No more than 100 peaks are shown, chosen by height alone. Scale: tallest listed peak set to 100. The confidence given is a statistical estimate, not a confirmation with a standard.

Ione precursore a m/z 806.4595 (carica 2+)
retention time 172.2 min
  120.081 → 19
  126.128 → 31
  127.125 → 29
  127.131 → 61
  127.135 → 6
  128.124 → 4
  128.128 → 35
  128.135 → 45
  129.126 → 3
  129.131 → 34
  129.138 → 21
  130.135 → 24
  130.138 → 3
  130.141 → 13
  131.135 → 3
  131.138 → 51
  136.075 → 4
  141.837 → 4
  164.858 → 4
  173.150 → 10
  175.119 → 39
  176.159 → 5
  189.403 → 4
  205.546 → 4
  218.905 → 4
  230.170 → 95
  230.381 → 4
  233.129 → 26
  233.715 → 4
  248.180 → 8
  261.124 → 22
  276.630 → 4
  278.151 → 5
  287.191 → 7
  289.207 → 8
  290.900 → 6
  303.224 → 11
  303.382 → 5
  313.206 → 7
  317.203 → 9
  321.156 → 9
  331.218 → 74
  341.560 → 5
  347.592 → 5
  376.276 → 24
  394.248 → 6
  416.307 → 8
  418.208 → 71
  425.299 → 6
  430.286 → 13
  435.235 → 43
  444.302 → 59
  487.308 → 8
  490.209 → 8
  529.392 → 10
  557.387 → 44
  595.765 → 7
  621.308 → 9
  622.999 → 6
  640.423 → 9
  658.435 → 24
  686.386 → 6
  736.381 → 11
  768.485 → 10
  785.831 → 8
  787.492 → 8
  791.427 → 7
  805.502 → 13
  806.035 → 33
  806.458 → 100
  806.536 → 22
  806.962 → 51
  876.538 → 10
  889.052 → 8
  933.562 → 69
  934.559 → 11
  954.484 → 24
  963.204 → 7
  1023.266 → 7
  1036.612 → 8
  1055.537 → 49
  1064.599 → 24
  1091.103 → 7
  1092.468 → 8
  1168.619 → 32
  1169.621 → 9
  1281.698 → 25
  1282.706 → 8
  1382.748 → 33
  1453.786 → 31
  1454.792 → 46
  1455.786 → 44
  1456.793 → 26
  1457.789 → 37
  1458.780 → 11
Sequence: (tmt)-TLITFAGMIPYR
Conf.: 0.99
Next best: n/a
Modifications: a TMT 6/10/11-plex tag on the N-terminus
Calculated monoisotopic mass: 1610.9057 Da
Share of listed intensity explained: 71%
From protein: Nuclear pore complex protein Nup93 (NUP93, Q8N1F7)
Protein positions: 791-802
Protein's organism: Homo sapiens
Stretches of unproven order: F5-A6, P10-Y11
Assignments: 175.119 y1, 435.235 y3, 736.381 y6, 954.484 y8, 1055.537 y9, 1168.619 y10, 1281.698 y11, 331.218 b1, 444.302 b2, 557.387 b3, 658.435 b4, 876.538 b6, 933.562 b7, 1064.599 b8, 321.156 y2-NH3, 418.208 y3-NH3, 640.423 b4-H2O, 787.492 b5-H2O, 303.224 a1, 416.307 a2, 529.392 a3, 1036.612 a8, 806.458 parent++, 233.129 PY-CO internal, 261.124 PY internal, 120.081 immonium F, 136.075 immonium Y, 230.170 intact tag, 126.128 reporter, 127.125 reporter, 127.131 reporter, 127.135 reporter, 128.124 reporter, 128.128 reporter, 128.135 reporter, 129.126 reporter, 129.131 reporter, 129.138 reporter, 130.135 reporter, 130.138 reporter, 130.141 reporter, 131.135 reporter, 131.138 reporter, 806.962 parent++ 13C, 934.559 b7 13C, 1169.621 y10 13C, 1282.706 y11 13C

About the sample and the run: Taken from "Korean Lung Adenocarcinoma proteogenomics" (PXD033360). The biological material was derived from Homo sapiens. The sample: material: lung tissue; clinical group: never-smoker lung adenocarcinoma without EGFR or ALK alteration; extract: tryptic peptides, high-pH reversed-phase fraction, global proteome; fraction: 9. Proteolytic enzyme: trypsin. Instrument: Q Exactive, HCD.